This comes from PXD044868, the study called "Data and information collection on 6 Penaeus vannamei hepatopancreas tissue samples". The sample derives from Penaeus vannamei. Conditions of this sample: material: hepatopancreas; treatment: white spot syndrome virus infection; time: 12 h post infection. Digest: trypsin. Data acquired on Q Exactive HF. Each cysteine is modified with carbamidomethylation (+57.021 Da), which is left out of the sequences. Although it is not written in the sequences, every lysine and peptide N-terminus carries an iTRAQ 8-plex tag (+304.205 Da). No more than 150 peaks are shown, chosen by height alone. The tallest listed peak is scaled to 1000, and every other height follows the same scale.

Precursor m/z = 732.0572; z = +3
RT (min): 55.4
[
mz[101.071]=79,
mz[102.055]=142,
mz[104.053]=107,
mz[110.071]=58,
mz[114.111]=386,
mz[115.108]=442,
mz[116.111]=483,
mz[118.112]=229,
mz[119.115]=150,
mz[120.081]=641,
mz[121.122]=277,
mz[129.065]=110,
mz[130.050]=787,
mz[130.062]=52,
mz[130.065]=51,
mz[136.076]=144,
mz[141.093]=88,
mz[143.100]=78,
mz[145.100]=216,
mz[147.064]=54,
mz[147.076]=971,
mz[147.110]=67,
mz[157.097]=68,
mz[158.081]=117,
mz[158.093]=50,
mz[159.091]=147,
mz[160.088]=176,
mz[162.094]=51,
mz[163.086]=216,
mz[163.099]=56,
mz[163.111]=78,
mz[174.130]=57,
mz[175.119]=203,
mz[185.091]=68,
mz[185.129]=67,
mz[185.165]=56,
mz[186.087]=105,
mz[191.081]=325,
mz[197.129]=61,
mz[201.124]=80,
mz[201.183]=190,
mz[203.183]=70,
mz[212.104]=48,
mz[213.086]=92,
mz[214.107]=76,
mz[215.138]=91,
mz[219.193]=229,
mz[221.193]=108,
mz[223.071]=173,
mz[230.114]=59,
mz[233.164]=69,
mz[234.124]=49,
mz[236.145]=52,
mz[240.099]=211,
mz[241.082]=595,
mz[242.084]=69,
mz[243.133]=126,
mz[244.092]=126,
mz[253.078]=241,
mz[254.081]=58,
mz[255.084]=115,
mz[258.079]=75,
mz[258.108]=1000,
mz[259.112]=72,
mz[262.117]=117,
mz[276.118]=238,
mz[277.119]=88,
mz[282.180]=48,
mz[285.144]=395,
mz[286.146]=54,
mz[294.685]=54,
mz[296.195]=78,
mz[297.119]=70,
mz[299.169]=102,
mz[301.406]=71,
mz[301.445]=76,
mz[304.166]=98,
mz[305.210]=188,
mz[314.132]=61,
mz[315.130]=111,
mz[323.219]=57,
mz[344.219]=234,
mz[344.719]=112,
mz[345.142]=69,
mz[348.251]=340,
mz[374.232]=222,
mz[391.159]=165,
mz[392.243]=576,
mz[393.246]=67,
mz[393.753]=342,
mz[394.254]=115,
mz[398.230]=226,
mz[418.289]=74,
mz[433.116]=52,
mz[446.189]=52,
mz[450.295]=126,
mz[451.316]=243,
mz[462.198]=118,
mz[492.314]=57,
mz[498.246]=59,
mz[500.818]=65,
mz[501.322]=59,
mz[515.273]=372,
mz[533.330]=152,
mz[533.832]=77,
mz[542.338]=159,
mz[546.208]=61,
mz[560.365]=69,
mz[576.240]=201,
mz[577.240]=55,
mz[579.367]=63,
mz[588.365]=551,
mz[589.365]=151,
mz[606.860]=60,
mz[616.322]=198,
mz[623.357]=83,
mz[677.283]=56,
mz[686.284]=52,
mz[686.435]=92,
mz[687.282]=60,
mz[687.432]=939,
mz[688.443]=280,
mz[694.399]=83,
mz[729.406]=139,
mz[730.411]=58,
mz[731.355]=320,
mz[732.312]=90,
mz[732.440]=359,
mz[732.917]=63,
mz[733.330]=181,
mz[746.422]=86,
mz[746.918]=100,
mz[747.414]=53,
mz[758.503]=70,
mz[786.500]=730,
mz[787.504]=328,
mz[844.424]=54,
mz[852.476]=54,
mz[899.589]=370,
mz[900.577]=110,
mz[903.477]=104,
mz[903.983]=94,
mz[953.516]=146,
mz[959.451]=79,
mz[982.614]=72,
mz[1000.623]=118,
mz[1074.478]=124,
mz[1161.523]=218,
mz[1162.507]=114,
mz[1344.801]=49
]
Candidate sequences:
- SPVVVLTTENFENAIEQ - 0.99
Mods: only the fixed ones
Formula: C90[13C]7H156N23[15N]O33
Calculated monoisotopic mass: 2193.1472 Da
Error: +1.2 ppm
Intensity explained: 42%
Bonds covered: 8 of 16
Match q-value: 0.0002
Protein's organism: Penaeus vannamei
Observed mass: 2193.150 Da
Fragment ions: 258.108 is y2-H2O; 147.076 is y1; 687.432 is b4; 130.050 is y1-NH3; 786.500 is b5; 392.243 is b1; 588.365 is b3; 116.111 is tag reporter; 115.108 is tag reporter; 114.111 is tag reporter; 899.589 is b6; 787.504 is b5 13C; 121.122 is tag reporter; 276.118 is y2; 118.112 is tag reporter; 305.210 is tag ion; 391.159 is internal-ENF; 589.365 is b3 13C; 119.115 is tag reporter; 102.055 is imm. E; 462.198 is internal-FENA; 1000.623 is b7; 315.130 is internal-ENA; 129.065 is y1-H2O; 299.169 is internal-NAI; 277.119 is y2 13C; 101.071 is imm. Q; 296.195 is internal-PVV; 982.614 is b7-H2O; 259.112 is y2-H2O 13C; 758.503 is a5; 297.119 is internal-ENA-H2O; 345.142 is internal-TEN; 560.365 is a3; 393.246 is b1 13C; 446.189 is internal-TTEN